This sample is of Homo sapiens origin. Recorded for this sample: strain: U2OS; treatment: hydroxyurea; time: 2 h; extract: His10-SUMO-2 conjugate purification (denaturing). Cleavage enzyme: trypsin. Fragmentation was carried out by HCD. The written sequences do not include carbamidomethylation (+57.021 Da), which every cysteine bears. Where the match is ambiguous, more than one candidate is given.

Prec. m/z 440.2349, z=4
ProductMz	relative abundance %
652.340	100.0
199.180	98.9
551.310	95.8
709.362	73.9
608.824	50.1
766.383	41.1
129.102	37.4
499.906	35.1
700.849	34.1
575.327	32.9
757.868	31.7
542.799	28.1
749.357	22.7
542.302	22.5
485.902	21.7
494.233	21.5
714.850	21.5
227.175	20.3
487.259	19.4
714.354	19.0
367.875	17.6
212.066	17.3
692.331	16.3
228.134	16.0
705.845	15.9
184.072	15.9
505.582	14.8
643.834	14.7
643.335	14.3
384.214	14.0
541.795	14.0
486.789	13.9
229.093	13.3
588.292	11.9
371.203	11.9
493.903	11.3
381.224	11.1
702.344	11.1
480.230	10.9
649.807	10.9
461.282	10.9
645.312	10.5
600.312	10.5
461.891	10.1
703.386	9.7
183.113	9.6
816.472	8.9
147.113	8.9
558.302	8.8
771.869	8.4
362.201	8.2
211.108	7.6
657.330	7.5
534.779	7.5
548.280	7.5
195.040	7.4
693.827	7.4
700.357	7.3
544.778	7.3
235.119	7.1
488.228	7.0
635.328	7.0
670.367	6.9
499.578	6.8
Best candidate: LLNNSDERLQNSRAK
Est. probability: 90%
Mass error: -4.3 ppm; Matched intensity: 61%; Species: Homo sapiens; Measured neutral mass: 1756.910 Da; Residues whose order the peaks leave open: S12-A14
Marked peaks: 147.113 is y1 | 461.282 is y4 | 575.327 is y5 | 703.386 is y6 | 816.472 is y7 | 486.789 is y8^2 | 551.310 is y9^2 | 367.875 is y9^3 | 608.824 is y10^2 | 652.340 is y11^2 | 709.362 is y12^2 | 766.383 is y13^2 | 227.175 is b2 | 129.102 is y1-H2O | 558.302 is y5-NH3 | 542.799 is y9-NH3^2 | 600.312 is y10-NH3^2 | 643.335 is y11-H2O^2 | 700.357 is y12-H2O^2 | 700.849 is y12-NH3^2 | 757.868 is y13-NH3^2 | 199.180 is a2 | 228.134 is int LN | 229.093 is int NN | 643.834 is y11-H2O^2 M+1